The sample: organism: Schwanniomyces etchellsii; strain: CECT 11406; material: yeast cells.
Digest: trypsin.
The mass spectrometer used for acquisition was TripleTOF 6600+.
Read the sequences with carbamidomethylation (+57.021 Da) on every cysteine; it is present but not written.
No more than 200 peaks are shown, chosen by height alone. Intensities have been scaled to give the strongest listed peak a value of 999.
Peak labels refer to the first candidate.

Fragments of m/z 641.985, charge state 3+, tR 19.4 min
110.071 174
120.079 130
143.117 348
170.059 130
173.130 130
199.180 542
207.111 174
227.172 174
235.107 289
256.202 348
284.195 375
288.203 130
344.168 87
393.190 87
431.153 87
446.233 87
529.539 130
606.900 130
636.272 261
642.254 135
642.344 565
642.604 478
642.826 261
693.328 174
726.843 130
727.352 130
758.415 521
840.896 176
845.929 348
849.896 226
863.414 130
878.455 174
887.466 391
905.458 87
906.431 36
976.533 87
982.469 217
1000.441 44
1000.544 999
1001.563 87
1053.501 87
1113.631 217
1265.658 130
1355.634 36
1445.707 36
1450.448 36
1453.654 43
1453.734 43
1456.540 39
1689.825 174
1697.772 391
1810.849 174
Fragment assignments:
| m/z | ion |
|---|---|
| 982.47 | y_8 |
| 1355.63 | y_11 |
| 726.84 | y_12^2+ |
| 1697.77 | y_15 |
| 1810.85 | y_16 |
| 227.17 | b_2 |
| 284.20 | b_3 |
| 840.90 | y_15-NH3^2+ |
| 199.18 | a_2 |
| 256.20 | a_3 |
Suggested sequence: ILGTSPEMIDSAENRYK
Confidence in the match: moderate
Next best: none found
Precursor neutral mass: 1922.933 Da